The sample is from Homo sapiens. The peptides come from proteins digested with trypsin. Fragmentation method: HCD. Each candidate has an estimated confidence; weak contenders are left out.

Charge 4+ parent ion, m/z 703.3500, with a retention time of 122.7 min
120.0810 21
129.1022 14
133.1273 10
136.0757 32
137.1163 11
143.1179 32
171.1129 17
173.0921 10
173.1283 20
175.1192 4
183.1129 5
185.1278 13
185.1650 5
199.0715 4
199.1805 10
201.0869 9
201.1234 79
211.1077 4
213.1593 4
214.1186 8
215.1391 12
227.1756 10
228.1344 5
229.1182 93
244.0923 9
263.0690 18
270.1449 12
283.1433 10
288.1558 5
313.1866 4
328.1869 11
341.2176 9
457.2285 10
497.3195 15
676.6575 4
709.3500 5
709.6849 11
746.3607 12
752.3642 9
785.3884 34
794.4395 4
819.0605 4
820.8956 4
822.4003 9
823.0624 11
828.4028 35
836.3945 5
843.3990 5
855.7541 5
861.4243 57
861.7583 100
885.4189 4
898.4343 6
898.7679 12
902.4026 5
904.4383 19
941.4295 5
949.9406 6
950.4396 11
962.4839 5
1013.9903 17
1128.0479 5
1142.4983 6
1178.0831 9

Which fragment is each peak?
ion	m/z
y(4)	497.3195
y(13)^2	820.8956
y(14)^2 +E	885.4189
y(15)^2 +E	949.9406
y(16)^2 +K	1013.9903
y(17)^3 +V	709.3500
y(18)^2 +E	1128.0479
y(18)^3	752.3642
y(19)^3 +V	785.3884
y(21)^3 +VE	861.4243
y(22)^3 +E	904.4383
b(2) +VE	229.1182
b(3) +V	328.1869
b(4) +E	457.2285
b(14)^2	828.4028
y(1)-H2O	129.1022
y(15)-NH3^2	941.4295
b(2)-H2O	211.1077
a(2)	201.1234
int(EN)	244.0923
y(17)^3 13C	709.6849
y(21)^3 13C	861.7583
y(15)^2 13C	950.4396

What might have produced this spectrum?
VEVEVEVKEEENEIREDEEPPRK, 0.99